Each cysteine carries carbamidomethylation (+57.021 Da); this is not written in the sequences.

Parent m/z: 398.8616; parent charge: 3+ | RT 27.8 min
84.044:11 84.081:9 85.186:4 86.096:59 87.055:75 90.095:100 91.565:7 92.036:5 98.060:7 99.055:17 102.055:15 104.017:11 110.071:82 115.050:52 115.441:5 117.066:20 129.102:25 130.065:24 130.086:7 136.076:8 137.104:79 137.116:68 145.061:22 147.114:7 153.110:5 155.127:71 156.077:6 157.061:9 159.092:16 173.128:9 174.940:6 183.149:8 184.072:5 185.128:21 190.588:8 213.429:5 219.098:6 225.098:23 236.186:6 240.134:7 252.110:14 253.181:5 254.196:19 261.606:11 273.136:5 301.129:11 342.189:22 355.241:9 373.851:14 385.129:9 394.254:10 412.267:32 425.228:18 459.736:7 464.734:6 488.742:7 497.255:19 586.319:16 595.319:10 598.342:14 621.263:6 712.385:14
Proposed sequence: none found

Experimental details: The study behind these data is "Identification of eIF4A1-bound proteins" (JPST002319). Sample: Homo sapiens. Sample conditions: strain: HEK293; material: cells; extract: streptavidin pulldown; silac mix: light naive cells vs heavy SBP-tagged eIF4A1-expressing cells. The protease here was trypsin. Measurements were performed with Q Exactive as the instrument.